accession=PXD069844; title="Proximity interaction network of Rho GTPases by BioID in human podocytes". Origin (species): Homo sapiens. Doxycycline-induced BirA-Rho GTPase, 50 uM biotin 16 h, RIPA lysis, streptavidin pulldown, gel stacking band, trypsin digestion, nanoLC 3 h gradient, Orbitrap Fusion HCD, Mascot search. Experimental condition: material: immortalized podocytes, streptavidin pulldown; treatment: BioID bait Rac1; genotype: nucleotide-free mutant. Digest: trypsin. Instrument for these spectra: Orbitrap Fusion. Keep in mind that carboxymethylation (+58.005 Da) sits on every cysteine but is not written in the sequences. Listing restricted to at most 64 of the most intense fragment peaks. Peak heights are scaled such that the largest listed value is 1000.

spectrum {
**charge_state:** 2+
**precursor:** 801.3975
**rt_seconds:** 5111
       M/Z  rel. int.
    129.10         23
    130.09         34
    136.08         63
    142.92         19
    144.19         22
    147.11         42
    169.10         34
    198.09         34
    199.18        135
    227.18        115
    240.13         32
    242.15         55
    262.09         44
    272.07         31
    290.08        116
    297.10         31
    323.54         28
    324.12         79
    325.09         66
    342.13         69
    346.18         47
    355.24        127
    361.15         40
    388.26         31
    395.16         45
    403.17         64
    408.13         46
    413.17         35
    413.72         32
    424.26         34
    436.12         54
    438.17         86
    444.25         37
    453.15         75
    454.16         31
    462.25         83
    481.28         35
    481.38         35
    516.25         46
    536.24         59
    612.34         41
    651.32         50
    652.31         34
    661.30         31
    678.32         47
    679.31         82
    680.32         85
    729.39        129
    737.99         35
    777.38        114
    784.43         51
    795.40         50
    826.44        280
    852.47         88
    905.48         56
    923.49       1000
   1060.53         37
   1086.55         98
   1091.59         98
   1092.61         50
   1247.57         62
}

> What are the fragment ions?
147.11 (y1), 388.26 (y4), 729.39 (y7), 826.44 (y8), 923.49 (y9), 462.25 (y9²⁺), 1086.55 (y10), 1247.57 (y11), 227.18 (b2), 355.24 (b3), 516.25 (b4), 679.31 (b5), 129.10 (y1-H2O), 130.09 (y1-NH3), 905.48 (y9-H2O), 661.30 (b5-H2O), 199.18 (a2), 651.32 (a5), 242.15 (internal LQ), 262.09 (internal QC-CO), 290.08 (internal QC), 324.12 (internal PED-H2O), 325.09 (internal CY), 342.13 (internal PED), 403.17 (internal LQC), 453.15 (internal QCY), 536.24 (internal PPPED), 136.08 (Imm-Y)

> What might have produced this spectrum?
LLQCYPPPEDAAVK
Conf.: high
Other contenders: none in contention

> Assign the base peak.
Peak m/z 923.49 -> y9: the last 9 residues (PPPEDAAVK), charge 1+.

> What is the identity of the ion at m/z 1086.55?
m/z 1086.55 is assigned as y10, that is, the last 10 residues (YPPPEDAAVK), charge 1+.

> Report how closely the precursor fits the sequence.
The calculated m/z equals 801.3976; accordingly, the error equals -0.2 ppm.

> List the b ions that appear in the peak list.
b2, b3, b4 and b5.